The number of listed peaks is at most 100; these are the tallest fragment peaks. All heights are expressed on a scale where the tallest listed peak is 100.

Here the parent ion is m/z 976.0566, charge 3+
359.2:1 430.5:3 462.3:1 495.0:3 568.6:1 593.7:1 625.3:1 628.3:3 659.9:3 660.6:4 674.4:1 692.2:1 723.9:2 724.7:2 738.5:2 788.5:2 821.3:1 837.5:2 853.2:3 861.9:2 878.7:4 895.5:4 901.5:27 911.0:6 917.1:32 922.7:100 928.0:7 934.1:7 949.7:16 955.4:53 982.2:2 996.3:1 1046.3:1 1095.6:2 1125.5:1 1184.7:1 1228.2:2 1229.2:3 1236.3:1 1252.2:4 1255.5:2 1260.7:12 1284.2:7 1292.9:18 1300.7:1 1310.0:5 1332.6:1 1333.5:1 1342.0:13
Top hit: (tmt)-ESRQEEM(ox)NS(ph)QQEEEEM(ox)ETDAR (95%)
Mods: a TMT 6/10/11-plex tag on the N-terminus, oxidation on M7, phosphorylation on S9 and oxidation on M16; Formula: C106[13C]4H178N32[15N]O54PS2; Calculated mass: 2925.1480 Da; Mass error: -0.0 ppm; Explained intensity: 18%; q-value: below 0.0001; Species: Homo sapiens; Neutral mass: 2925.148 Da; Stretches of unproven order: E1-E5, M7-E12, E13-R21
Explained peaks: b5 2+ (430.5), b6 2+ (495.0), b9-H3PO4 2+ (659.9), b12 2+ (901.5), b13-H3PO4 2+ (917.1)

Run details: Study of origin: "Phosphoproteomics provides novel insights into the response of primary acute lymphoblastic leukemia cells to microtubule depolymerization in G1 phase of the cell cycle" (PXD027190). Organism of origin: Homo sapiens. Conditions of this sample: strain: ALL-5 primary acute lymphoblastic leukemia cells; material: cells (G1 phase, elutriated); health: acute lymphoblastic leukemia; medium: Iscove's Modified Dulbecco's Medium with supplements; extract: phosphopeptide enriched (TiO2 and Fe-NTA). For digestion, trypsin was used. Acquired on Orbitrap Fusion Lumos. Fragments were measured at unit resolution, so match them within 0.5 m/z.